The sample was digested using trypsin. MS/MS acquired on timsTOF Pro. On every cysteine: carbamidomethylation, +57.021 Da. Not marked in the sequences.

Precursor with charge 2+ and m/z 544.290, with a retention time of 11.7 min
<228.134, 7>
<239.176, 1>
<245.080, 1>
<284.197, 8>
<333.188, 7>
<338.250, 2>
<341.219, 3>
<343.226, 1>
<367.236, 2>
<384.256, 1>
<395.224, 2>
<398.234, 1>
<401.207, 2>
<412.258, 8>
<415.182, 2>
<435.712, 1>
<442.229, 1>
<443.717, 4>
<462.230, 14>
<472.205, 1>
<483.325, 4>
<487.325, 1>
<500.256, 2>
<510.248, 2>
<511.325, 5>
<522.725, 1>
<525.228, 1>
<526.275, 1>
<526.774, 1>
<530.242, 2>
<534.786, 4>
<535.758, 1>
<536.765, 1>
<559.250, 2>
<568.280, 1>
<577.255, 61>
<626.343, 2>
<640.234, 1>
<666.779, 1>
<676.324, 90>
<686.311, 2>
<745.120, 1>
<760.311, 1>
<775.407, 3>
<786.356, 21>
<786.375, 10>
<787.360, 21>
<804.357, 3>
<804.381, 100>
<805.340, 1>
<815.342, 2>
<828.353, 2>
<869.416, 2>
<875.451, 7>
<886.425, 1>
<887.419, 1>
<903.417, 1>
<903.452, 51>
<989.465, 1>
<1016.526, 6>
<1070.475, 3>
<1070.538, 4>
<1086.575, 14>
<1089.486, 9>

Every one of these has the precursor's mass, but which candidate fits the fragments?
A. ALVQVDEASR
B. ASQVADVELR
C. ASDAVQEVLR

Candidate A: ALVQVDEASR.

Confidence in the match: 99%
Interpreted peaks: 228.134 is int. VQ; 284.197 is b3+; 333.188 is y3+; 341.219 is int. LVQ; 395.224 is b4-NH3+; 412.258 is b4+; 415.182 is int. VDEA; 442.229 is int. VQVD; 443.717 is y8-NH3++; 462.230 is y4+; 472.205 is int. QVDE; 483.325 is a5+; 500.256 is y9-NH3++; 511.325 is b5+; 559.250 is y5-H2O+; 577.255 is y5+; 626.343 is b6+; 676.324 is y6+; 786.375 is y7-H2O+; 787.360 is y7-NH3+; 804.381 is y7+; 886.425 is y8-NH3+; 903.452 is y8+; 1016.526 is y9+